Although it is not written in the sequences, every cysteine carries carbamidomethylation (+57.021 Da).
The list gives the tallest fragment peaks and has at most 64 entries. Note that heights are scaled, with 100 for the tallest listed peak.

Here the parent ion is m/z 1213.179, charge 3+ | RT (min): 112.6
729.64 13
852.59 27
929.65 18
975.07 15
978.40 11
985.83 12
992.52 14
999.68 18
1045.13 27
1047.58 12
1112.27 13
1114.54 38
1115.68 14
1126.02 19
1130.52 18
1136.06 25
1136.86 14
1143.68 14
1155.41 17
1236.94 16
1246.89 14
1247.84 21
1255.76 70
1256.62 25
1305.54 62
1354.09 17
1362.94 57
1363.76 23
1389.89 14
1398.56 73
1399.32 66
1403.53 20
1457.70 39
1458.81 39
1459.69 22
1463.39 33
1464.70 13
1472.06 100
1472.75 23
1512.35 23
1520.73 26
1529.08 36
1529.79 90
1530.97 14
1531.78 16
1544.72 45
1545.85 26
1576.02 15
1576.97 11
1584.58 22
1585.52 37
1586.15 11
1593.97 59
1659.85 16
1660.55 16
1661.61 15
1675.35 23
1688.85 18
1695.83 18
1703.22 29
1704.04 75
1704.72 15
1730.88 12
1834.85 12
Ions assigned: y7 at 852.59, y8 at 999.68, y9 at 1114.54, y12 at 1457.70, y12²⁺ at 729.64, y13 at 1544.72, y14 at 1659.85, y15 at 1730.88, y19²⁺ at 1126.02, y21²⁺ at 1255.76, y22²⁺ at 1305.54, y23²⁺ at 1362.94, y24²⁺ at 1398.56, y25²⁺ at 1472.06, y26²⁺ at 1529.08, y29²⁺ at 1703.22, y29³⁺ at 1136.06, b18²⁺ at 1047.58, y9 13C at 1115.68, y12 13C at 1458.81, y13 13C at 1545.85
Potential peptides:
1) TMGYQDFADVVCYTQKADSPMDDFFQCVNGK - 0.99
Formula: C157H229N39O53S4
Calculated monoisotopic mass: 3636.5306 Da
Matched intensity: 44%
Bonds covered: 15 of 30
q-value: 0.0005
From protein: Complement factor I (CFI, P05156)
Neutral mass: 3636.515 Da
Order not fixed by the main ion series: T1-M2, G3-Q5, V11-C12, Y13-K16, P20-D22, F25-K31

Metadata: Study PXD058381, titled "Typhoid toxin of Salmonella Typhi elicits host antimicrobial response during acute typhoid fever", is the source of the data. Species: Homo sapiens. Recorded for this sample: material: blood plasma, immunodepleted of 14 abundant proteins. Proteins were proteolysed with trypsin. Instrument: LTQ Orbitrap Elite (fragmentation by CID). The fragment scans are low resolution (about ±0.5 m/z).